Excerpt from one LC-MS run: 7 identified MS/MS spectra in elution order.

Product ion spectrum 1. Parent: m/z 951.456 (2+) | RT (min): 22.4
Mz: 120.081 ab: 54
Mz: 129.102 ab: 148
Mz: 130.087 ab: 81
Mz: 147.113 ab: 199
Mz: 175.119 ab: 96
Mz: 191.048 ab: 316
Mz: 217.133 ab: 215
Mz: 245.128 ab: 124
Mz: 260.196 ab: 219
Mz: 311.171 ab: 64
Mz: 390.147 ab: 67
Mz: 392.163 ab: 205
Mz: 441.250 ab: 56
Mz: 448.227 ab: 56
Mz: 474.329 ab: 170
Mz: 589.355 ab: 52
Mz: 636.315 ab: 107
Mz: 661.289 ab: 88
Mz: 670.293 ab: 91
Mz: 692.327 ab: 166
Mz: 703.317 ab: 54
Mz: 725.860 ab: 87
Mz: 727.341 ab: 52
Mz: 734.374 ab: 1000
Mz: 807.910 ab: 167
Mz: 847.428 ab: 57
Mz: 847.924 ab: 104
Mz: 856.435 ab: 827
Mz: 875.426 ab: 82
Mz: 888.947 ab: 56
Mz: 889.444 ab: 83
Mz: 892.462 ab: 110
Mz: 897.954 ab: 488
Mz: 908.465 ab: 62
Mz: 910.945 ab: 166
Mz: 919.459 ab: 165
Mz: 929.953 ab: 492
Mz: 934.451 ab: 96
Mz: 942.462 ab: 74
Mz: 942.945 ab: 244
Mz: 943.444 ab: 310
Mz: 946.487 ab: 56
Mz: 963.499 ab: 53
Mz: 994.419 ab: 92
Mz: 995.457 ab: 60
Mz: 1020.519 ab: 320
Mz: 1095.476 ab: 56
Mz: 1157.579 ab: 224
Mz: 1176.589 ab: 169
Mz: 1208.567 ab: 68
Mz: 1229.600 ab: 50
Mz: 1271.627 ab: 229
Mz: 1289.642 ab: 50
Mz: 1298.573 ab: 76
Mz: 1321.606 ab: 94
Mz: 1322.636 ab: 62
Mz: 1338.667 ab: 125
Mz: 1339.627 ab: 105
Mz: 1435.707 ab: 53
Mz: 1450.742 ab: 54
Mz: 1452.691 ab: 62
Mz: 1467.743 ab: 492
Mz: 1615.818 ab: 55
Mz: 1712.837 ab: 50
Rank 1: (+43.01)-M(+15.99)PFPVNHGASSEDTLLK
Reliability: 0.99
Fragment ions: y14(2+) at 734.374, y16(2+) at 856.435, y14 at 1467.743, y10 at 1020.519, b1 at 191.048, prec-17(2+) M+1 at 943.444, prec-17(2+) at 942.945, y12 at 1271.627, y11 at 1157.579, y2 at 260.196, internal PF-28 at 217.133, y1 at 147.113, y4 at 474.329, y15(2+) at 807.910, prec-64(2+) at 919.459, y1-18 at 129.102, internal PF at 245.128, y8 at 892.462, y12(2+) at 636.315, y16-17(2+) at 847.924, y14-17(2+) at 725.860, y1-17 at 130.087, internal PVN at 311.171, y16-18(2+) at 847.428, internal PFPV at 441.250, internal PVNH at 448.227, imm. F at 120.081, y9 at 963.499, y5 at 589.355

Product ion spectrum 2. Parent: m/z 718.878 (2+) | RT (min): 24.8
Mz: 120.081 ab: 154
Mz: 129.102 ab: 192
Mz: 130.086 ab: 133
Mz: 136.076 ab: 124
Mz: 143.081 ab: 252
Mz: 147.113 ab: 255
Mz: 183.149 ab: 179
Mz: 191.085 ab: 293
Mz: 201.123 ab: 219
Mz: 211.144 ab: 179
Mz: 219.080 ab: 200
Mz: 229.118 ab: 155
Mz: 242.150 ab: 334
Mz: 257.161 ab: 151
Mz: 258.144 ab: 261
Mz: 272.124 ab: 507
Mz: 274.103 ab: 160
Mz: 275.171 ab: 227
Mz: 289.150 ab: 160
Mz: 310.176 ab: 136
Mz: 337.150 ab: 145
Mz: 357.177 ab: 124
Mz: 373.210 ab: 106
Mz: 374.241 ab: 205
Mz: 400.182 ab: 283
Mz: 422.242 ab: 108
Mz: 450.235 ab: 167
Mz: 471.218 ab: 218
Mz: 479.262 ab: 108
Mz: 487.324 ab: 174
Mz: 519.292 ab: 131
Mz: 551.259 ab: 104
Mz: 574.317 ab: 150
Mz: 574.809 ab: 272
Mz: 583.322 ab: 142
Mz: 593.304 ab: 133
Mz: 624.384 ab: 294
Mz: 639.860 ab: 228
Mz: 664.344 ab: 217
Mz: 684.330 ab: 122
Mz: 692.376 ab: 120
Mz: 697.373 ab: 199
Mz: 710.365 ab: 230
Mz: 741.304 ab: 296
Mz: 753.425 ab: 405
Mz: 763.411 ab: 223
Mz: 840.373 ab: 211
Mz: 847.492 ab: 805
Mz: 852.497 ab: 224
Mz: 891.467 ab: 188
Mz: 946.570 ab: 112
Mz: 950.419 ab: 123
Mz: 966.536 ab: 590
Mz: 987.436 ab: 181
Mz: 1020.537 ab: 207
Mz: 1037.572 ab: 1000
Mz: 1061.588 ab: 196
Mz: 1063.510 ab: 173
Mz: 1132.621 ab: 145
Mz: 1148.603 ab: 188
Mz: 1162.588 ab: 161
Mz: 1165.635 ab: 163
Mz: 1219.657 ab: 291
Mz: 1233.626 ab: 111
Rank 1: (+43.01)-DLQANVEHLVQK
Reliability: 0.99
Fragment ions: y9 at 1037.572, y8 at 966.536, b2 at 272.124, y6 at 753.425, internal LQ at 242.150, y5 at 624.384, b3 at 400.182, y10-17(2+) at 574.809, y2-17 at 258.144, y1 at 147.113, prec-17(2+) at 710.365, y11(2+) at 639.860, y2 at 275.171, y7 at 852.497, internal VE-28 at 201.123, b4 at 471.218, y9-17 at 1020.537, y3 at 374.241, y1-18 at 129.102, y10-17 at 1148.603, y4 at 487.324, b9 at 1063.510, y10 at 1165.635, b10 at 1162.588, internal VE at 229.118, y2-18 at 257.161, y10-18(2+) at 574.317, y10(2+) at 583.322, y1-17 at 130.086, y9(2+) at 519.292, b6 at 684.330, internal VEHL at 479.262

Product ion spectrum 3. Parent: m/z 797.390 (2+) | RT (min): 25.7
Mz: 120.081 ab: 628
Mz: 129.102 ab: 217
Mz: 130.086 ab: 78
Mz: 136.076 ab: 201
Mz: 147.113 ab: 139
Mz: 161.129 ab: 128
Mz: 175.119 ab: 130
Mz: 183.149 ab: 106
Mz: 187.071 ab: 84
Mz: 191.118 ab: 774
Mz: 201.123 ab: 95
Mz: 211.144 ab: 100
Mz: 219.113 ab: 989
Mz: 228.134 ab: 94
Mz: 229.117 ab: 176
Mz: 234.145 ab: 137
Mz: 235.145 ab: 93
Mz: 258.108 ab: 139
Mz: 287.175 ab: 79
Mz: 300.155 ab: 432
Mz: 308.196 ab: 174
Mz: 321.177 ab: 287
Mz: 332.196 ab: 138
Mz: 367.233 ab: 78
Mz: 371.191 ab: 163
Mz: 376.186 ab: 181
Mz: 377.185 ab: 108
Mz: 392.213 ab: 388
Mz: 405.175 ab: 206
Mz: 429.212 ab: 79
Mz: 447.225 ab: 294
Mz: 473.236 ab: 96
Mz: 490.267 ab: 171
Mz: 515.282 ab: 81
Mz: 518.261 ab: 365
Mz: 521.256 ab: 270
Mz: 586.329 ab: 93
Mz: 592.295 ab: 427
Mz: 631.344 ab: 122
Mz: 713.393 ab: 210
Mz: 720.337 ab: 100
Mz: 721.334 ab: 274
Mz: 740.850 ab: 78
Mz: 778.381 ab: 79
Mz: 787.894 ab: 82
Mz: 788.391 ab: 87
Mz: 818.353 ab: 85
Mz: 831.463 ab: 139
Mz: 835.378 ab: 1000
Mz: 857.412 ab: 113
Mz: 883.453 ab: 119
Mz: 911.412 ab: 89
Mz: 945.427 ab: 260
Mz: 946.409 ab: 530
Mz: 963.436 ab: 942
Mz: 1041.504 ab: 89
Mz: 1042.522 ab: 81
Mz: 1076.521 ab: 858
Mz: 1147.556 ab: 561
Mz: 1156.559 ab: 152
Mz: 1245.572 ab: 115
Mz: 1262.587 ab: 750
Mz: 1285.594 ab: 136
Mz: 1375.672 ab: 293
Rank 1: AFLDALQNQ(+0.98)AEASSK
Reliability: 0.95
Fragment ions: y8 at 835.378, b2 at 219.113, y9 at 963.436, y10 at 1076.521, a2 at 191.118, y12 at 1262.587, imm. F at 120.081, y11 at 1147.556, y9-17 at 946.409, internal LDA at 300.155, y6 at 592.295, y4 at 392.213, b5 at 518.261, b4 at 447.225, y13 at 1375.672, y3 at 321.177, y7 at 721.334, y5 at 521.256, y9-18 at 945.427, y1-18 at 129.102, internal FLD at 376.186, internal LD at 229.117, a5 at 490.267, y1 at 147.113, b3 at 332.196, y2 at 234.145, b6 at 631.344, internal LD-28 at 201.123, prec-18(2+) at 788.391, y8-17 at 818.353, internal DA at 187.071, b4-18 at 429.212, y1-17 at 130.086

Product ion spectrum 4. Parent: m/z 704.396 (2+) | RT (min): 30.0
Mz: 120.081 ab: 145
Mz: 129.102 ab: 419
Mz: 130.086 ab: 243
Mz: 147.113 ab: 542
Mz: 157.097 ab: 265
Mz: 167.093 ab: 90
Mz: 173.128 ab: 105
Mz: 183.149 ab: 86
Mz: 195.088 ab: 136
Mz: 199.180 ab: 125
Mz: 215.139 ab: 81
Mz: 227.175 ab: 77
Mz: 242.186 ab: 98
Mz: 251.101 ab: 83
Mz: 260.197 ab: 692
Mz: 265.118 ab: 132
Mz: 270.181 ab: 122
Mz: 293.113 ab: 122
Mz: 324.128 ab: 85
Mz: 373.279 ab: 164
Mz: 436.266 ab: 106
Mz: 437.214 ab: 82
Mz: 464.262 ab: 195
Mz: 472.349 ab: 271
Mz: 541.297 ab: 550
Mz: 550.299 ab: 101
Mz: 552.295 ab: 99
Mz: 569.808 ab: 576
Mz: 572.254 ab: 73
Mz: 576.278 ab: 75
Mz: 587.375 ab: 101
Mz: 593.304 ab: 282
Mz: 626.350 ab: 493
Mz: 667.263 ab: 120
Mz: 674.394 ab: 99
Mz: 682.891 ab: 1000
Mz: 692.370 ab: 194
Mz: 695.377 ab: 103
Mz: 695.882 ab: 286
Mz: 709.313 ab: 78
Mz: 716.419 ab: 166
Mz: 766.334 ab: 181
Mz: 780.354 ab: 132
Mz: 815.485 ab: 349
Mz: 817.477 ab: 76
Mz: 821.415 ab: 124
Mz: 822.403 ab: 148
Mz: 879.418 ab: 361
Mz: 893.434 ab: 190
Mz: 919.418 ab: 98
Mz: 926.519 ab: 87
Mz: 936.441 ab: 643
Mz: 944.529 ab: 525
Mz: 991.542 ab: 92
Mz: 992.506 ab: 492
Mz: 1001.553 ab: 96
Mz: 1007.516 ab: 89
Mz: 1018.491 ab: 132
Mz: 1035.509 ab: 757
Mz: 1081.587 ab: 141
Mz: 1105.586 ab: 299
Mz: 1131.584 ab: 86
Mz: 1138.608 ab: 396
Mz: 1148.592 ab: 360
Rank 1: (+43.01)-LLGHEVEDVIIK
Reliability: 0.99
Fragment ions: b9 at 1035.509, y2 at 260.197, b8 at 936.441, y10(2+) at 569.808, y9(2+) at 541.297, y1 at 147.113, y8 at 944.529, y11(2+) at 626.350, a1 at 129.102, y10 at 1138.608, b10 at 1148.592, y7 at 815.485, prec-17(2+) at 695.882, b5 at 593.304, y4 at 472.349, b1 at 157.097, y1-17 at 130.086, b4 at 464.262, b6 at 692.370, y6 at 716.419, y3 at 373.279, y9 at 1081.587, internal GH at 195.088, internal II-28 at 199.180, b7 at 821.415, b2 at 270.181, a4 at 436.266, y5 at 587.375, a2 at 242.186, internal GH-28 at 167.093, a9 at 1007.516, y8-18 at 926.519, internal GHE at 324.128, internal LGHE at 437.214, internal II at 227.175

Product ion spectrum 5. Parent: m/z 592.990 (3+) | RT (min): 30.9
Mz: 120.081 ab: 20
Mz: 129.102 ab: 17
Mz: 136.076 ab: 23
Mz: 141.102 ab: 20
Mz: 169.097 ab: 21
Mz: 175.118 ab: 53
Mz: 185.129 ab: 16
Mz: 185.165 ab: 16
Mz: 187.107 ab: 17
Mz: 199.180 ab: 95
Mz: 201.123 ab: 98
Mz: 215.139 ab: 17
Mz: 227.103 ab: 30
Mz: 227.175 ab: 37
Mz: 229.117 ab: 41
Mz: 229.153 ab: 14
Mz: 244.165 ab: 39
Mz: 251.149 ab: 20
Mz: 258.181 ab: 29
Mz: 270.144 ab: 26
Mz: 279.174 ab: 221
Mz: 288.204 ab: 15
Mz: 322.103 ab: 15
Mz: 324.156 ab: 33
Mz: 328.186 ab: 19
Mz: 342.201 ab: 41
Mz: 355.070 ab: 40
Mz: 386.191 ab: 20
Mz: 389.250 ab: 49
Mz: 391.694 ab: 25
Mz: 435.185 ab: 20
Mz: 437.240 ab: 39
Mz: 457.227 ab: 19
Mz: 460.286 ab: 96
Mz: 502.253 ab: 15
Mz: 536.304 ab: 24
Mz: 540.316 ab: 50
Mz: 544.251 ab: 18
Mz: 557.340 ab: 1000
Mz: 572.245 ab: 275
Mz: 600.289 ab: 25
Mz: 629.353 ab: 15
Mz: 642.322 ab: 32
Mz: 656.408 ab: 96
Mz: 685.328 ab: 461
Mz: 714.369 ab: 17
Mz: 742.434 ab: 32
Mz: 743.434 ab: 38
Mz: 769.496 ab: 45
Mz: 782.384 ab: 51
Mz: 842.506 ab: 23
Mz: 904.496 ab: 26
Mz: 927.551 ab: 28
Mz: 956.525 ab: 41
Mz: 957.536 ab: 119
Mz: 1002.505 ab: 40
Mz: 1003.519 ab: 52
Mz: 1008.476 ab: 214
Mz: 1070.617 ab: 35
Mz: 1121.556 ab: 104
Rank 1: (+43.01)-DYLHLPPEIVPATLR
Reliability: 0.99
Fragment ions: y5 at 557.340, b5 at 685.328, b4 at 572.245, y5(2+) at 279.174, b8 at 1008.476, b9 at 1121.556, y4 at 460.286, y6 at 656.408, y1 at 175.118, b6 at 782.384, y5-17 at 540.316, y3 at 389.250, y7 at 769.496, internal EIV at 342.201, internal LPPE at 437.240, internal PPE at 324.156, internal PE at 227.103, internal PAT at 270.144, b6(2+) at 391.694, internal PPEIV at 536.304, imm. Y at 136.076, internal PA at 169.097, internal LH at 251.149, b3 at 435.185, internal PA-28 at 141.102, a4 at 544.251, internal TL at 215.139, b2 at 322.103, y2 at 288.204

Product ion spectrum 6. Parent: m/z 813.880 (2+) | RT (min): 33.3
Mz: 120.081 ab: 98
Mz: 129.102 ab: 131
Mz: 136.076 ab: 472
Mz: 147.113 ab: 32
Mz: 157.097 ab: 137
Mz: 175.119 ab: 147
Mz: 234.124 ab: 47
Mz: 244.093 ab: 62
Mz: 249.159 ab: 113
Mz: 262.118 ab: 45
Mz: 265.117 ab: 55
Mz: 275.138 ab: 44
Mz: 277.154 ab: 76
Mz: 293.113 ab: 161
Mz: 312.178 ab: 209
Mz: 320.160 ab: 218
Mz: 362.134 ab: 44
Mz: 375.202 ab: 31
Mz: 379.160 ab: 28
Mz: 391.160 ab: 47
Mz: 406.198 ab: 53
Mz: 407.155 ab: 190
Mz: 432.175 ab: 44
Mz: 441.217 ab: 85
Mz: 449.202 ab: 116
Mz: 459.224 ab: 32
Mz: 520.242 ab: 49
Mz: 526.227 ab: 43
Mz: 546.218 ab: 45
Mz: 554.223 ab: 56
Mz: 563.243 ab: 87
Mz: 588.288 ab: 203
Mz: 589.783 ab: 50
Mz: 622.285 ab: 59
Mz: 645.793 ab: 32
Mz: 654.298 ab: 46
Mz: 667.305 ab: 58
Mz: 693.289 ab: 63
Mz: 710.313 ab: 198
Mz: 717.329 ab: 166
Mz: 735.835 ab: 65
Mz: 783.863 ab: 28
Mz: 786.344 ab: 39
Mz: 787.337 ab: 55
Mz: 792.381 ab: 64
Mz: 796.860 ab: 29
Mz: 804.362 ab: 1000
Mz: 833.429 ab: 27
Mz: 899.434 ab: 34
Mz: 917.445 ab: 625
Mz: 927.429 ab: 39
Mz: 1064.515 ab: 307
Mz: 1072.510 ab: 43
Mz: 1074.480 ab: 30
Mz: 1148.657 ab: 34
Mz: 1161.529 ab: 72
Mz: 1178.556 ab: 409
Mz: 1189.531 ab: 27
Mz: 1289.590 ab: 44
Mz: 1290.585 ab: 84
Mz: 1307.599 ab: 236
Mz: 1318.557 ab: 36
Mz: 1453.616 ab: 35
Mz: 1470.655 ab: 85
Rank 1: (+43.01)-LYENFISEFEHR
Reliability: 0.99
Fragment ions: y6 at 804.362, y7 at 917.445, imm. Y at 136.076, y9 at 1178.556, y8 at 1064.515, y10 at 1307.599, b2 at 320.160, y2 at 312.178, y4 at 588.288, b5 at 710.313, internal YEN at 407.155, y5 at 717.329, internal YE at 293.113, y1 at 175.119, b1 at 157.097, a1 at 129.102, b3 at 449.202, imm. F at 120.081, b4 at 563.243, y11 at 1470.655, y3 at 441.217, y9-17 at 1161.529, y11(2+) at 735.835, b5-17 at 693.289, internal EN at 244.093, internal YENF at 554.223, internal YE-28 at 265.117, y6-17 at 787.337, y9(2+) at 589.783, internal ENF at 391.160, internal NF-28 at 234.124, y10(2+) at 654.298, internal NF at 262.118, b4-17 at 546.218, y10-18 at 1289.590, y6-18 at 786.344, y7-18 at 899.434, y7(2+) at 459.224, y10-17(2+) at 645.793, internal NFI at 375.202

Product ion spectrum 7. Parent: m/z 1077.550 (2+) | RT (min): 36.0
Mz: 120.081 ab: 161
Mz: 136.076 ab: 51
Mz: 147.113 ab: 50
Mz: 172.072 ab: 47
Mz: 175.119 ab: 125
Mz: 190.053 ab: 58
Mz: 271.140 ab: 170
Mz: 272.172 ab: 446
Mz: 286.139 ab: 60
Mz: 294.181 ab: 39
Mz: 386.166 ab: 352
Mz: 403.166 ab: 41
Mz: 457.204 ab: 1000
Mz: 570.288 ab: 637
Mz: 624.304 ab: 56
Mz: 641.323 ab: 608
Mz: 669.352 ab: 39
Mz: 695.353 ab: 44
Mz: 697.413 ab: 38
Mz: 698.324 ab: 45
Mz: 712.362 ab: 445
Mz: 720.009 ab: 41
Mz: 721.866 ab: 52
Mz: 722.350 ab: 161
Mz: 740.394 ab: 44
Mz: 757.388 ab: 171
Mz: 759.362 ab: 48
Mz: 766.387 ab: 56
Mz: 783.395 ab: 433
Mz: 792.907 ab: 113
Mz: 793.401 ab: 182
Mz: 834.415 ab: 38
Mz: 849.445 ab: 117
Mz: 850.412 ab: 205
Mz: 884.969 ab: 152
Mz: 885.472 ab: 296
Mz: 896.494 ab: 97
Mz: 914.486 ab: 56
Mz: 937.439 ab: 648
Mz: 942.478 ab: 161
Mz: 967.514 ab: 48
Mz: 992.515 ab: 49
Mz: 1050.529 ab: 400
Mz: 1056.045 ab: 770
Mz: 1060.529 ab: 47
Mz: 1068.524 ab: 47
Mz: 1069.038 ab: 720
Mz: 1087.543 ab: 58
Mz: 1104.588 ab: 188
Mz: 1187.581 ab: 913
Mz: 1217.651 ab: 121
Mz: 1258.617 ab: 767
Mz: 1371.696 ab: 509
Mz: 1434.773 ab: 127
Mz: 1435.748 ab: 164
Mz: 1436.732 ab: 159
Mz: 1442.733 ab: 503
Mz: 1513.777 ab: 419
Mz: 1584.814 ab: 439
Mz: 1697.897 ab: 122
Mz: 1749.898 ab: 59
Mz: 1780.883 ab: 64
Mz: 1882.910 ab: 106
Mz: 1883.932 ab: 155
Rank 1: (+43.01)-GAVDALAAALAHISGASSFEPR
Reliability: 0.99
Fragment ions: b5 at 457.204, y11 at 1187.581, y12 at 1258.617, prec-17(2+) at 1069.038, y9 at 937.439, b6 at 570.288, b7 at 641.323, y13 at 1371.696, y14 at 1442.733, y2 at 272.172, b8 at 712.362, y16 at 1584.814, b9 at 783.395, y15 at 1513.777, y10 at 1050.529, b4 at 386.166, y18(2+) M+1 at 885.472, y8 at 850.412, b12 at 1104.588, y15(2+) at 757.388, b3 at 271.140, y19(2+) at 942.478, imm. F at 120.081, y6 at 722.350, y19 at 1883.932, y18(2+) at 884.969, y1 at 175.119, y17 at 1697.897, b13 at 1217.651, y17(2+) at 849.445, y16(2+) at 792.907, b20 at 1882.910, b10 at 896.494, internal AVD at 286.139, y14(2+) at 721.866, b11 at 967.514, b2 at 172.072

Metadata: The material is from Homo sapiens. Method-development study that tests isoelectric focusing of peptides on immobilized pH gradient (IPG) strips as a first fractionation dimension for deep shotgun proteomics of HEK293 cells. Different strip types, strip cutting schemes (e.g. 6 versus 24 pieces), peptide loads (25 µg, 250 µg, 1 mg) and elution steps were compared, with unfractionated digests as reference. The sample: run type: fraction series; strain: HEK293; material: cells; fraction: 05. Digestion was done with trypsin. Acquired with HCD fragmentation.